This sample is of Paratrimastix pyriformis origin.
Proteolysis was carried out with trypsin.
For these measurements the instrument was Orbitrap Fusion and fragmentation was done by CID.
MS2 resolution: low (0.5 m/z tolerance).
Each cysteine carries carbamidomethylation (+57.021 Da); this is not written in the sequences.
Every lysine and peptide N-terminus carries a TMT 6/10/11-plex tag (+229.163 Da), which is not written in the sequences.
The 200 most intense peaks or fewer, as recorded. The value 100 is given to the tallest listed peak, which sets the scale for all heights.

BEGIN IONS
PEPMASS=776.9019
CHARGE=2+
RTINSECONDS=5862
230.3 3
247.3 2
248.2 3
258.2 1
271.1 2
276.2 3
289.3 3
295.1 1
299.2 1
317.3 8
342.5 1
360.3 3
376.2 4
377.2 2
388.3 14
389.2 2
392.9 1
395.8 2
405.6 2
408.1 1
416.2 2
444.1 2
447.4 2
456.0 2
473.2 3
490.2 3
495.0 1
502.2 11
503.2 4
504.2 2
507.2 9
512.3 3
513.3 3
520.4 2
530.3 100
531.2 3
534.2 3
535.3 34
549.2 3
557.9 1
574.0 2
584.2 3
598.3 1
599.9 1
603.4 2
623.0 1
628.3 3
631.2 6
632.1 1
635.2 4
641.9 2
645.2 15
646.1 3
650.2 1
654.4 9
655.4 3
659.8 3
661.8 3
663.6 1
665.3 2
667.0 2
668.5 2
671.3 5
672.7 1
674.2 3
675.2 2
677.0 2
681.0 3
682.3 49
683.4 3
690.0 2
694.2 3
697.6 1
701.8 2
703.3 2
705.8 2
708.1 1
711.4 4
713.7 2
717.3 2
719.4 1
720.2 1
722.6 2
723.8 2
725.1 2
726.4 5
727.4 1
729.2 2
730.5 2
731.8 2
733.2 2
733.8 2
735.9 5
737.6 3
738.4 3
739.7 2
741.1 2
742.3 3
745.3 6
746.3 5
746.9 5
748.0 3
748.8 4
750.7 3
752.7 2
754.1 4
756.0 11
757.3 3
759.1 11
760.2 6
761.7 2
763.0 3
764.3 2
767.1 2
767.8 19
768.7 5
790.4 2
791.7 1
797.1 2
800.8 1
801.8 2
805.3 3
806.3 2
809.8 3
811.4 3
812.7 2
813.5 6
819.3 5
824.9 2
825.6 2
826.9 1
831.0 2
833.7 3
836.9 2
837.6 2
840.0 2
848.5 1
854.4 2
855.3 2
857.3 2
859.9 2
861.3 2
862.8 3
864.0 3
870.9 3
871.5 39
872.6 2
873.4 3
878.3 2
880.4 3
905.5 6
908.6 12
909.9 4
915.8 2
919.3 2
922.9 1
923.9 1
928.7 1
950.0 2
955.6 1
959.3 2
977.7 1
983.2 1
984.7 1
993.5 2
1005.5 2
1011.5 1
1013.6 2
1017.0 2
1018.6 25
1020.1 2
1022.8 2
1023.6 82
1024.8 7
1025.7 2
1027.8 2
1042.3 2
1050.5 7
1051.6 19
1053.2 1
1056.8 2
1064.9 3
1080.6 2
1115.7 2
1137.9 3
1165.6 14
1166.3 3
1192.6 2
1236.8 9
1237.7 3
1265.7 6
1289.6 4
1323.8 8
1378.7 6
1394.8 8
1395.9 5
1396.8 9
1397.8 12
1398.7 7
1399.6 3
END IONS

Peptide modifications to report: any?
Negative.

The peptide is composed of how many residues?
12 amino acid residues.

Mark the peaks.
530.3 is y(5) | 645.2 is y(6) | 871.5 is y(8) | 1018.6 is y(9) | 1165.6 is y(10) | 1236.8 is y(11) | 317.3 is b(1) | 388.3 is b(2) | 535.3 is b(3) | 682.3 is b(4) | 908.6 is b(6) | 1023.6 is b(7) | 1265.7 is b(10) | 1378.7 is b(11) | 512.3 is y(5)-H2O | 854.4 is y(8)-NH3 | 289.3 is a(1) | 360.3 is a(2) | 507.2 is a(3) | 654.4 is a(4) | 767.8 is parent-H2O++ | 389.2 is b(2) iso1 | 531.2 is y(5) iso1 | 646.1 is y(6) iso1 | 683.4 is b(4) iso1 | 872.6 is y(8) iso1 | 1237.7 is y(11) iso1

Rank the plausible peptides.
1) SAFFPEDGGQLR [near certain, 99%]

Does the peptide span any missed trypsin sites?
None.

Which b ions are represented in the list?
b1, b2, b3, b4, b6, b7, b10 and b11.

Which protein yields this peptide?
Alanyl-tRNA editing protein Aarsd1 (PAPYR_916, A0ABQ8UTY7), residues 33 to 44.